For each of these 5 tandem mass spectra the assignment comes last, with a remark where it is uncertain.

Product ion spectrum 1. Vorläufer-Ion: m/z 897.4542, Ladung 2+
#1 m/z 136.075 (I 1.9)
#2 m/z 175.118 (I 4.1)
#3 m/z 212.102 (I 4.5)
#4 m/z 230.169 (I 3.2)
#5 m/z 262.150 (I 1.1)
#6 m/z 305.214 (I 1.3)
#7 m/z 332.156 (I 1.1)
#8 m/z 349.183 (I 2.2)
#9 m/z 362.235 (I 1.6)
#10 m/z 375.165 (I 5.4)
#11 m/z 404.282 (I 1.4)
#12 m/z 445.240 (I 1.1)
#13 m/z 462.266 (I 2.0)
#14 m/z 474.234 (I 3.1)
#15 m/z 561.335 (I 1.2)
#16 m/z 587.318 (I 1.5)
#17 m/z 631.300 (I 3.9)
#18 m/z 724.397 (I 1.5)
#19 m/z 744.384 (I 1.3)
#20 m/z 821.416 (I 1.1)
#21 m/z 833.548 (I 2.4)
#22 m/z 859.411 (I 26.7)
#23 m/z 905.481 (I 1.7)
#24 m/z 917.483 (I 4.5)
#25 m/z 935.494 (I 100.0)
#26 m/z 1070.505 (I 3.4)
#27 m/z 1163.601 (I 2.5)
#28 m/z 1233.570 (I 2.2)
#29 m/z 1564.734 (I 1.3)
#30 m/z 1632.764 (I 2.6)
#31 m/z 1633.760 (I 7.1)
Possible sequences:
* [TMTpro]-GGD[Dehydrated]DLDPNYVLSSR | about even
* [TMTpro]-GGDD[Dehydrated]LDPNYVLSSR | about even
Peak identities for the first candidate:
#1 m/z 136.075 (I 1.9) = Imm-Y
#2 m/z 175.118 (I 4.1) = y1
#3 m/z 212.102 (I 4.5) = internal PN
#4 m/z 230.169 (I 3.2) = unknown
#5 m/z 262.150 (I 1.1) = y2
#6 m/z 305.214 (I 1.3) = intact tag
#7 m/z 332.156 (I 1.1) = y3-NH3
#8 m/z 349.183 (I 2.2) = y3
#9 m/z 362.235 (I 1.6) = b1
#10 m/z 375.165 (I 5.4) = internal PNY
#11 m/z 404.282 (I 1.4) = unknown
#12 m/z 445.240 (I 1.1) = y4-NH3
#13 m/z 462.266 (I 2.0) = y4
#14 m/z 474.234 (I 3.1) = internal PNYV
#15 m/z 561.335 (I 1.2) = y5
#16 m/z 587.318 (I 1.5) = internal PNYVL
#17 m/z 631.300 (I 3.9) = b4
#18 m/z 724.397 (I 1.5) = y6
#19 m/z 744.384 (I 1.3) = b5
#20 m/z 821.416 (I 1.1) = y7-NH3
#21 m/z 833.548 (I 2.4) = unknown
#22 m/z 859.411 (I 26.7) = b6
#23 m/z 905.481 (I 1.7) = unknown
#24 m/z 917.483 (I 4.5) = y8-H2O
#25 m/z 935.494 (I 100.0) = y8
#26 m/z 1070.505 (I 3.4) = b8
#27 m/z 1163.601 (I 2.5) = y10
#28 m/z 1233.570 (I 2.2) = b9
#29 m/z 1564.734 (I 1.3) = unknown
#30 m/z 1632.764 (I 2.6) = unknown
#31 m/z 1633.760 (I 7.1) = unknown

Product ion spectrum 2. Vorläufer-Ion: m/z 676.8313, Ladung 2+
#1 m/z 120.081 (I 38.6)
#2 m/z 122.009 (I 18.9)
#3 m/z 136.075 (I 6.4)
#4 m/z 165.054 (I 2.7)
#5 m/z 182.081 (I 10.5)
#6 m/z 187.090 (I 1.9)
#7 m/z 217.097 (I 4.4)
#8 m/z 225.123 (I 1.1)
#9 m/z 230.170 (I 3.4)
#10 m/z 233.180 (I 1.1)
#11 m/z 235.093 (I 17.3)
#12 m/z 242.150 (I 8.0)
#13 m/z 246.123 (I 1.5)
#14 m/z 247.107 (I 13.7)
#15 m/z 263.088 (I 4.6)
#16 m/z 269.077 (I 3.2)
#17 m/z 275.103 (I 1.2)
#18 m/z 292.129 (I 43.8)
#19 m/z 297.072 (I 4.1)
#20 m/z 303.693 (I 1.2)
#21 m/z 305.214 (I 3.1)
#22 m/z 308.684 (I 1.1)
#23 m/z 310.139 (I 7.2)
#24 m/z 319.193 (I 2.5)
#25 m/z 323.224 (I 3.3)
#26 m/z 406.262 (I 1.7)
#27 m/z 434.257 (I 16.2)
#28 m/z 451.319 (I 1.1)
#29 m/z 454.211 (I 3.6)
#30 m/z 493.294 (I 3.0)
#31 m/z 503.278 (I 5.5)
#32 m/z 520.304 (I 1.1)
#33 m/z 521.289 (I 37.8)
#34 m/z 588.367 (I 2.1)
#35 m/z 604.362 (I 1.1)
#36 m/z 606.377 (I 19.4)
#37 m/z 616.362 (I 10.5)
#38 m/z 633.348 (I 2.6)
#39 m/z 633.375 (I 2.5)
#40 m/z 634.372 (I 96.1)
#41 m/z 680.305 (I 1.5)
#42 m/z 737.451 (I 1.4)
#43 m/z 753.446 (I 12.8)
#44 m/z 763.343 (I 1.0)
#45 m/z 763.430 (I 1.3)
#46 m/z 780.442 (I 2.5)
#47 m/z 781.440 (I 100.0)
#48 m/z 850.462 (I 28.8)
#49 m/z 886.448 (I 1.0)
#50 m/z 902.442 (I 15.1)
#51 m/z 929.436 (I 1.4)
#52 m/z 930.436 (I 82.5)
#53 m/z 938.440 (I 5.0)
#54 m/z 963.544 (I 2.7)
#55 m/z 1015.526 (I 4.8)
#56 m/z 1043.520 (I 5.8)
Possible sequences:
* [+304.2071]-ESIFC[+45.9877]IQY | highly likely
Peak identities:
#1 m/z 120.081 (I 38.6) = Imm-F
#2 m/z 122.009 (I 18.9) = unknown
#3 m/z 136.075 (I 6.4) = Imm-Y
#4 m/z 165.054 (I 2.7) = unknown
#5 m/z 182.081 (I 10.5) = y1
#6 m/z 187.090 (I 1.9) = unknown
#7 m/z 217.097 (I 4.4) = unknown
#8 m/z 225.123 (I 1.1) = unknown
#9 m/z 230.170 (I 3.4) = unknown
#10 m/z 233.180 (I 1.1) = unknown
#11 m/z 235.093 (I 17.3) = internal C[+45.9877]I-CO
#12 m/z 242.150 (I 8.0) = internal IQ
#13 m/z 246.123 (I 1.5) = unknown
#14 m/z 247.107 (I 13.7) = unknown
#15 m/z 263.088 (I 4.6) = internal C[+45.9877]I
#16 m/z 269.077 (I 3.2) = internal FC[+45.9877]-CO
#17 m/z 275.103 (I 1.2) = unknown
#18 m/z 292.129 (I 43.8) = y2-H2O
#19 m/z 297.072 (I 4.1) = internal FC[+45.9877]
#20 m/z 303.693 (I 1.2) = unknown
#21 m/z 305.214 (I 3.1) = intact tag
#22 m/z 308.684 (I 1.1) = unknown
#23 m/z 310.139 (I 7.2) = y2
#24 m/z 319.193 (I 2.5) = unknown
#25 m/z 323.224 (I 3.3) = unknown
#26 m/z 406.262 (I 1.7) = a1
#27 m/z 434.257 (I 16.2) = b1
#28 m/z 451.319 (I 1.1) = unknown
#29 m/z 454.211 (I 3.6) = unknown
#30 m/z 493.294 (I 3.0) = a2
#31 m/z 503.278 (I 5.5) = b2-H2O
#32 m/z 520.304 (I 1.1) = unknown
#33 m/z 521.289 (I 37.8) = b2
#34 m/z 588.367 (I 2.1) = unknown
#35 m/z 604.362 (I 1.1) = unknown
#36 m/z 606.377 (I 19.4) = a3
#37 m/z 616.362 (I 10.5) = b3-H2O
#38 m/z 633.348 (I 2.6) = unknown
#39 m/z 633.375 (I 2.5) = unknown
#40 m/z 634.372 (I 96.1) = b3
#41 m/z 680.305 (I 1.5) = unknown
#42 m/z 737.451 (I 1.4) = unknown
#43 m/z 753.446 (I 12.8) = a4
#44 m/z 763.343 (I 1.0) = unknown
#45 m/z 763.430 (I 1.3) = b4-H2O
#46 m/z 780.442 (I 2.5) = unknown
#47 m/z 781.440 (I 100.0) = b4
#48 m/z 850.462 (I 28.8) = unknown
#49 m/z 886.448 (I 1.0) = unknown
#50 m/z 902.442 (I 15.1) = a5
#51 m/z 929.436 (I 1.4) = unknown
#52 m/z 930.436 (I 82.5) = b5
#53 m/z 938.440 (I 5.0) = unknown
#54 m/z 963.544 (I 2.7) = unknown
#55 m/z 1015.526 (I 4.8) = a6
#56 m/z 1043.520 (I 5.8) = b6

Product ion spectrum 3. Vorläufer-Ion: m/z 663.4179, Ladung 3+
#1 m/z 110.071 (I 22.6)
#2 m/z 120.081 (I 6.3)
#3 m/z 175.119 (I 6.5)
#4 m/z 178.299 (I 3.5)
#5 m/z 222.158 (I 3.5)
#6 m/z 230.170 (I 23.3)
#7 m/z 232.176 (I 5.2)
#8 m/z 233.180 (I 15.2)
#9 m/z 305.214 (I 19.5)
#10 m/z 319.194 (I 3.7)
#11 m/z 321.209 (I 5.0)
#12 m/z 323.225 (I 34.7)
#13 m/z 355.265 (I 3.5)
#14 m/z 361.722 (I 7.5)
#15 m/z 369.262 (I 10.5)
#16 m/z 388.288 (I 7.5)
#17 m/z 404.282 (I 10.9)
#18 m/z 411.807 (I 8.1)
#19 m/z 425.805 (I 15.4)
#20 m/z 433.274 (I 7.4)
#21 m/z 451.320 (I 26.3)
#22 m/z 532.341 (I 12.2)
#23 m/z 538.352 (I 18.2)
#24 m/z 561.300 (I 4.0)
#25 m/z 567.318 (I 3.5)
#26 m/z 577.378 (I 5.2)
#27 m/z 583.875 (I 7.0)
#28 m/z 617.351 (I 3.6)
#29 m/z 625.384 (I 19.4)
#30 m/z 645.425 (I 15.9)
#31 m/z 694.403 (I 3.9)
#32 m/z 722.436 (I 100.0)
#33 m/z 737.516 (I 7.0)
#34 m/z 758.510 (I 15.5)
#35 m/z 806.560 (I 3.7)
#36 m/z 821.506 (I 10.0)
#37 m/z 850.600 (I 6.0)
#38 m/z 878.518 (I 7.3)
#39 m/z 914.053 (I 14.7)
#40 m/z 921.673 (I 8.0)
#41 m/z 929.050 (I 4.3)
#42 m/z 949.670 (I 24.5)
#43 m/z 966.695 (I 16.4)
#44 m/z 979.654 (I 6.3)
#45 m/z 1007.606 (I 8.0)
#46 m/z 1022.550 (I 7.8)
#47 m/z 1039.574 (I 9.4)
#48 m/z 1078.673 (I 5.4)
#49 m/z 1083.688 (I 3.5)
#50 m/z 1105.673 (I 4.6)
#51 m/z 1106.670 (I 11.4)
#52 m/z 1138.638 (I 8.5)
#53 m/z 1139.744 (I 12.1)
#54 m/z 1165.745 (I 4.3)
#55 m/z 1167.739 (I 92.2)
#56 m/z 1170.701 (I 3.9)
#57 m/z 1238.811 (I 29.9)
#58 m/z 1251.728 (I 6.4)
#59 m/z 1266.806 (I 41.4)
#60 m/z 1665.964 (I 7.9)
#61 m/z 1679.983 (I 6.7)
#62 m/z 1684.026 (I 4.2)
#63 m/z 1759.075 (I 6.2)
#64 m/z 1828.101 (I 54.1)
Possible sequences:
* [TMTpro]-K[TMTpro]LVW[Dioxidation]VPSSK[TMTpro] | highly likely
Peak identities:
#1 m/z 110.071 (I 22.6) = unknown
#2 m/z 120.081 (I 6.3) = unknown
#3 m/z 175.119 (I 6.5) = unknown
#4 m/z 178.299 (I 3.5) = unknown
#5 m/z 222.158 (I 3.5) = unknown
#6 m/z 230.170 (I 23.3) = unknown
#7 m/z 232.176 (I 5.2) = unknown
#8 m/z 233.180 (I 15.2) = unknown
#9 m/z 305.214 (I 19.5) = intact tag
#10 m/z 319.194 (I 3.7) = unknown
#11 m/z 321.209 (I 5.0) = unknown
#12 m/z 323.225 (I 34.7) = unknown
#13 m/z 355.265 (I 3.5) = unknown
#14 m/z 361.722 (I 7.5) = y4++
#15 m/z 369.262 (I 10.5) = b1++
#16 m/z 388.288 (I 7.5) = unknown
#17 m/z 404.282 (I 10.9) = unknown
#18 m/z 411.807 (I 8.1) = unknown
#19 m/z 425.805 (I 15.4) = b2++
#20 m/z 433.274 (I 7.4) = unknown
#21 m/z 451.320 (I 26.3) = y1
#22 m/z 532.341 (I 12.2) = unknown
#23 m/z 538.352 (I 18.2) = y2
#24 m/z 561.300 (I 4.0) = unknown
#25 m/z 567.318 (I 3.5) = unknown
#26 m/z 577.378 (I 5.2) = unknown
#27 m/z 583.875 (I 7.0) = unknown
#28 m/z 617.351 (I 3.6) = unknown
#29 m/z 625.384 (I 19.4) = y3
#30 m/z 645.425 (I 15.9) = unknown
#31 m/z 694.403 (I 3.9) = unknown
#32 m/z 722.436 (I 100.0) = y4
#33 m/z 737.516 (I 7.0) = b1
#34 m/z 758.510 (I 15.5) = unknown
#35 m/z 806.560 (I 3.7) = unknown
#36 m/z 821.506 (I 10.0) = y5
#37 m/z 850.600 (I 6.0) = b2
#38 m/z 878.518 (I 7.3) = unknown
#39 m/z 914.053 (I 14.7) = unknown
#40 m/z 921.673 (I 8.0) = a3
#41 m/z 929.050 (I 4.3) = unknown
#42 m/z 949.670 (I 24.5) = b3
#43 m/z 966.695 (I 16.4) = unknown
#44 m/z 979.654 (I 6.3) = unknown
#45 m/z 1007.606 (I 8.0) = unknown
#46 m/z 1022.550 (I 7.8) = y6-NH3
#47 m/z 1039.574 (I 9.4) = y6
#48 m/z 1078.673 (I 5.4) = unknown
#49 m/z 1083.688 (I 3.5) = unknown
#50 m/z 1105.673 (I 4.6) = unknown
#51 m/z 1106.670 (I 11.4) = unknown
#52 m/z 1138.638 (I 8.5) = y7
#53 m/z 1139.744 (I 12.1) = a4
#54 m/z 1165.745 (I 4.3) = unknown
#55 m/z 1167.739 (I 92.2) = b4
#56 m/z 1170.701 (I 3.9) = unknown
#57 m/z 1238.811 (I 29.9) = a5
#58 m/z 1251.728 (I 6.4) = y8
#59 m/z 1266.806 (I 41.4) = b5
#60 m/z 1665.964 (I 7.9) = unknown
#61 m/z 1679.983 (I 6.7) = unknown
#62 m/z 1684.026 (I 4.2) = unknown
#63 m/z 1759.075 (I 6.2) = unknown
#64 m/z 1828.101 (I 54.1) = unknown

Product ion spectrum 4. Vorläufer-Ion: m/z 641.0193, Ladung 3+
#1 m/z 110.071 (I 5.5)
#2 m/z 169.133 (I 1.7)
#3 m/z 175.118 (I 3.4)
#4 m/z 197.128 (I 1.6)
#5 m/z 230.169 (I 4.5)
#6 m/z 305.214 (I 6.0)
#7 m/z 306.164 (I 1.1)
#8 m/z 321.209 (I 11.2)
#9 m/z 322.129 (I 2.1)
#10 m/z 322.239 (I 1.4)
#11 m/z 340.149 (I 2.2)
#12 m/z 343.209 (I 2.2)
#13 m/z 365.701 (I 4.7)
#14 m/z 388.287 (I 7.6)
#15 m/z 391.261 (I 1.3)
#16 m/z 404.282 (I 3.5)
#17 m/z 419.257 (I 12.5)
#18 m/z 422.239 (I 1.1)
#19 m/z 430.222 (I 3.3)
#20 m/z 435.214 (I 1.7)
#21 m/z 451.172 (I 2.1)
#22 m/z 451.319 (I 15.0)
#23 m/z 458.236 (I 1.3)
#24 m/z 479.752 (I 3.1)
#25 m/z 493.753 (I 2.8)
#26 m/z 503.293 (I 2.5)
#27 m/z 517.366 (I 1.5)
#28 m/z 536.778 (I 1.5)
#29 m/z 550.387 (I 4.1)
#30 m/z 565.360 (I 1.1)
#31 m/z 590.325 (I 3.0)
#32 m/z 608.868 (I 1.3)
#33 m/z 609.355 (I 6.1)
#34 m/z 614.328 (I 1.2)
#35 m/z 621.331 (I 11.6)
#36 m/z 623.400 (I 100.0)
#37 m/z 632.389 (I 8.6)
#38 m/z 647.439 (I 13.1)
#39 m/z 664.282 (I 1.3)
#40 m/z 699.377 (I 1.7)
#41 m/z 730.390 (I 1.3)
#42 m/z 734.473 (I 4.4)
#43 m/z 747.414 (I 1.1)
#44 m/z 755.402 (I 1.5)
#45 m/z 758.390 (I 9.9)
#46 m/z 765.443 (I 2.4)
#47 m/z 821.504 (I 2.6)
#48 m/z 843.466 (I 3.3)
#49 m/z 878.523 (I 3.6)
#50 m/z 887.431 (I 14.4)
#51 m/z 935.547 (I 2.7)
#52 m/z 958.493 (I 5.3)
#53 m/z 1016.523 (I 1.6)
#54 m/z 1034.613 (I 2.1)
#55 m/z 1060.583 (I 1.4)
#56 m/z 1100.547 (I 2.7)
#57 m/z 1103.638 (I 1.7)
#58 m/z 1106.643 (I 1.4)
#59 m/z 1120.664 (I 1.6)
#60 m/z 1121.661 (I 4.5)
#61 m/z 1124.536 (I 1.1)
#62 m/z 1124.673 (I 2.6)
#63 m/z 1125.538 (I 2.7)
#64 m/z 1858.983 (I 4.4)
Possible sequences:
* [TMTpro]-NW[Oxidation]HEVNSSPVK[TMTpro] | more likely than not
Peak identities:
#1 m/z 110.071 (I 5.5) = Imm-H
#2 m/z 169.133 (I 1.7) = unknown
#3 m/z 175.118 (I 3.4) = unknown
#4 m/z 197.128 (I 1.6) = unknown
#5 m/z 230.169 (I 4.5) = unknown
#6 m/z 305.214 (I 6.0) = intact tag
#7 m/z 306.164 (I 1.1) = unknown
#8 m/z 321.209 (I 11.2) = unknown
#9 m/z 322.129 (I 2.1) = unknown
#10 m/z 322.239 (I 1.4) = unknown
#11 m/z 340.149 (I 2.2) = unknown
#12 m/z 343.209 (I 2.2) = unknown
#13 m/z 365.701 (I 4.7) = unknown
#14 m/z 388.287 (I 7.6) = unknown
#15 m/z 391.261 (I 1.3) = a1
#16 m/z 404.282 (I 3.5) = unknown
#17 m/z 419.257 (I 12.5) = b1
#18 m/z 422.239 (I 1.1) = unknown
#19 m/z 430.222 (I 3.3) = unknown
#20 m/z 435.214 (I 1.7) = b4-H2O++
#21 m/z 451.172 (I 2.1) = unknown
#22 m/z 451.319 (I 15.0) = y1
#23 m/z 458.236 (I 1.3) = unknown
#24 m/z 479.752 (I 3.1) = unknown
#25 m/z 493.753 (I 2.8) = b5++
#26 m/z 503.293 (I 2.5) = unknown
#27 m/z 517.366 (I 1.5) = unknown
#28 m/z 536.778 (I 1.5) = unknown
#29 m/z 550.387 (I 4.1) = y2
#30 m/z 565.360 (I 1.1) = unknown
#31 m/z 590.325 (I 3.0) = unknown
#32 m/z 608.868 (I 1.3) = unknown
#33 m/z 609.355 (I 6.1) = unknown
#34 m/z 614.328 (I 1.2) = unknown
#35 m/z 621.331 (I 11.6) = b2
#36 m/z 623.400 (I 100.0) = unknown
#37 m/z 632.389 (I 8.6) = unknown
#38 m/z 647.439 (I 13.1) = y3
#39 m/z 664.282 (I 1.3) = unknown
#40 m/z 699.377 (I 1.7) = unknown
#41 m/z 730.390 (I 1.3) = a3
#42 m/z 734.473 (I 4.4) = y4
#43 m/z 747.414 (I 1.1) = unknown
#44 m/z 755.402 (I 1.5) = unknown
#45 m/z 758.390 (I 9.9) = b3
#46 m/z 765.443 (I 2.4) = unknown
#47 m/z 821.504 (I 2.6) = y5
#48 m/z 843.466 (I 3.3) = unknown
#49 m/z 878.523 (I 3.6) = unknown
#50 m/z 887.431 (I 14.4) = b4
#51 m/z 935.547 (I 2.7) = y6
#52 m/z 958.493 (I 5.3) = unknown
#53 m/z 1016.523 (I 1.6) = unknown
#54 m/z 1034.613 (I 2.1) = y7
#55 m/z 1060.583 (I 1.4) = unknown
#56 m/z 1100.547 (I 2.7) = b6
#57 m/z 1103.638 (I 1.7) = unknown
#58 m/z 1106.643 (I 1.4) = unknown
#59 m/z 1120.664 (I 1.6) = unknown
#60 m/z 1121.661 (I 4.5) = unknown
#61 m/z 1124.536 (I 1.1) = unknown
#62 m/z 1124.673 (I 2.6) = unknown
#63 m/z 1125.538 (I 2.7) = unknown
#64 m/z 1858.983 (I 4.4) = unknown

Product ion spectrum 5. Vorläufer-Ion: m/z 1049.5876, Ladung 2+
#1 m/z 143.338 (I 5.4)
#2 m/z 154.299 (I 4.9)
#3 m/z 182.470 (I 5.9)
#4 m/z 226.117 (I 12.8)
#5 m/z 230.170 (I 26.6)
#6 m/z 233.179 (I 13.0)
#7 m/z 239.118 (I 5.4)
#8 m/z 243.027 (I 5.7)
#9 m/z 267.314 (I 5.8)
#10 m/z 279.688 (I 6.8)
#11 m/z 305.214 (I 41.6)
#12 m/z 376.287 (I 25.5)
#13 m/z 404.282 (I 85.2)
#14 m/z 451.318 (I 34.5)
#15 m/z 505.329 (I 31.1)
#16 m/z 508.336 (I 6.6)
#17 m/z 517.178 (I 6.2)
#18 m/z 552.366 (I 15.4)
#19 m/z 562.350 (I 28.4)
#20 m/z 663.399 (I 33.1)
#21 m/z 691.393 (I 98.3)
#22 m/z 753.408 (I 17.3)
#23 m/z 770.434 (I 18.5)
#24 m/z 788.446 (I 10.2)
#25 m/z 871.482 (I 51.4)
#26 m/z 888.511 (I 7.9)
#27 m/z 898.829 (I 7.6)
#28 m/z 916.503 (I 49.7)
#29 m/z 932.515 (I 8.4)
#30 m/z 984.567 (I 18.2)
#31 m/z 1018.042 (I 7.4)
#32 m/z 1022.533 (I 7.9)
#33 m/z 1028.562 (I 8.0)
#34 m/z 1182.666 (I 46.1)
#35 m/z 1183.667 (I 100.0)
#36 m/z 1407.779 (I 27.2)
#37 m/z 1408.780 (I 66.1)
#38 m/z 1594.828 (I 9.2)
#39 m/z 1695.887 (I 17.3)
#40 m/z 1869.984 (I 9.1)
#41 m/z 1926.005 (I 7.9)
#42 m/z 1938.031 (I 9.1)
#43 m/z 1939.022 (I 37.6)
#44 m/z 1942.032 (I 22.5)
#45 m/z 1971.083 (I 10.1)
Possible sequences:
* [TMTpro]-VTGEPQPTITW[Dioxidation]TK[TMTpro] | highly likely
Peak identities:
#1 m/z 143.338 (I 5.4) = unknown
#2 m/z 154.299 (I 4.9) = unknown
#3 m/z 182.470 (I 5.9) = unknown
#4 m/z 226.117 (I 12.8) = internal PQ
#5 m/z 230.170 (I 26.6) = unknown
#6 m/z 233.179 (I 13.0) = unknown
#7 m/z 239.118 (I 5.4) = unknown
#8 m/z 243.027 (I 5.7) = unknown
#9 m/z 267.314 (I 5.8) = unknown
#10 m/z 279.688 (I 6.8) = unknown
#11 m/z 305.214 (I 41.6) = intact tag
#12 m/z 376.287 (I 25.5) = a1
#13 m/z 404.282 (I 85.2) = b1
#14 m/z 451.318 (I 34.5) = y1
#15 m/z 505.329 (I 31.1) = b2
#16 m/z 508.336 (I 6.6) = unknown
#17 m/z 517.178 (I 6.2) = unknown
#18 m/z 552.366 (I 15.4) = y2
#19 m/z 562.350 (I 28.4) = b3
#20 m/z 663.399 (I 33.1) = a4
#21 m/z 691.393 (I 98.3) = b4
#22 m/z 753.408 (I 17.3) = y3-NH3
#23 m/z 770.434 (I 18.5) = y3
#24 m/z 788.446 (I 10.2) = b5
#25 m/z 871.482 (I 51.4) = y4
#26 m/z 888.511 (I 7.9) = a6
#27 m/z 898.829 (I 7.6) = unknown
#28 m/z 916.503 (I 49.7) = b6
#29 m/z 932.515 (I 8.4) = unknown
#30 m/z 984.567 (I 18.2) = y5
#31 m/z 1018.042 (I 7.4) = unknown
#32 m/z 1022.533 (I 7.9) = unknown
#33 m/z 1028.562 (I 8.0) = unknown
#34 m/z 1182.666 (I 46.1) = y7
#35 m/z 1183.667 (I 100.0) = unknown
#36 m/z 1407.779 (I 27.2) = y9
#37 m/z 1408.780 (I 66.1) = unknown
#38 m/z 1594.828 (I 9.2) = unknown
#39 m/z 1695.887 (I 17.3) = unknown
#40 m/z 1869.984 (I 9.1) = unknown
#41 m/z 1926.005 (I 7.9) = unknown
#42 m/z 1938.031 (I 9.1) = unknown
#43 m/z 1939.022 (I 37.6) = unknown
#44 m/z 1942.032 (I 22.5) = unknown
#45 m/z 1971.083 (I 10.1) = unknown

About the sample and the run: The biological source of the sample is Mus musculus. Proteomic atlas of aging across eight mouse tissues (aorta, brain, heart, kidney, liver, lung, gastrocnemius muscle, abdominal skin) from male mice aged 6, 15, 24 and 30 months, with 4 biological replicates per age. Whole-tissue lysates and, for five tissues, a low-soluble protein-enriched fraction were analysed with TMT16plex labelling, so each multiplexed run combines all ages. Protein digestion was performed with trypsin. Note that the instrument was Orbitrap Fusion Lumos.